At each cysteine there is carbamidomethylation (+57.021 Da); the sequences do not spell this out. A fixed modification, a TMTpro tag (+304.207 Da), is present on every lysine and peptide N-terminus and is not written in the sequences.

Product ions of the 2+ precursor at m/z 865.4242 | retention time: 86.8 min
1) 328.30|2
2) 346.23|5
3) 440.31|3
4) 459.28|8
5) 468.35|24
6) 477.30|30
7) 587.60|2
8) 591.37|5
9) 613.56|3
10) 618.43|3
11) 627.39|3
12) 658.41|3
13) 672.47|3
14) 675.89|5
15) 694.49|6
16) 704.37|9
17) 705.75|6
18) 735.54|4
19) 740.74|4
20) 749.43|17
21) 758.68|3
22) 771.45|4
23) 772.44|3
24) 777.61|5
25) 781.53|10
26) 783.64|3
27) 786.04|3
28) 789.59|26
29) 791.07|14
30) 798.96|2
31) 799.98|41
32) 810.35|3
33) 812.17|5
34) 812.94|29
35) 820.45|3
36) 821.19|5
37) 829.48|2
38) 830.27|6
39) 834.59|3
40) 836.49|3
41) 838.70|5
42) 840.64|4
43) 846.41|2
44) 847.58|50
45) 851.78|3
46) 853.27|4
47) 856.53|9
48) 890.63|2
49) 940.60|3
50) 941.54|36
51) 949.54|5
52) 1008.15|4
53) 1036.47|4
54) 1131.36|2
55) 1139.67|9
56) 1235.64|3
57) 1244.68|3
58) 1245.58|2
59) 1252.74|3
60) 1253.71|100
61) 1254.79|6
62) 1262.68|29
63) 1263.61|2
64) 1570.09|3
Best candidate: YPESCPTNPFTL (0.99)
Theoretical neutral mass: 1728.8354 Da | Backbone bonds with an ion: 6 of 11 | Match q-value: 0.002 | Protein match: Protein-lysine 6-oxidase (DEJ46_37965, A0A5P2B4V0) | Residues: 163-174 | Neutral mass: 1728.834 Da | Residues the ladder does not order: P2-E3, P6-T7, P9-L12
Marked peaks:
440.31 → a1
459.28 → y4-H2O
468.35 → b1
477.30 → y4
591.37 → y5
694.49 → b3
771.45 → y7-H2O
781.53 → b4
789.59 → y7
856.53 → precursor-H2O++
941.54 → b5
949.54 → y8
1139.67 → b7
1235.64 → b8-H2O
1244.68 → y11-H2O
1253.71 → b8
1254.79 → b8 isotope
1262.68 → y11
1263.61 → y11 isotope

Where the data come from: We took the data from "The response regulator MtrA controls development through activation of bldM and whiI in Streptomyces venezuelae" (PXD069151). The sample analysed here came from Streptomyces venezuelae. Conditions of this sample: strain: NRRL B-65442; material: mycelium from agar colonies; time: 5 days; mixed channels: wild type and mtrA deletion, each on MYM agar and R2YE agar; genome: NZ_CP018074.1. The protein sample was treated with trypsin for digestion. The fragmentation method was CID, and the measurements were made on Orbitrap Eclipse. Fragment m/z values are accurate only to about 0.5.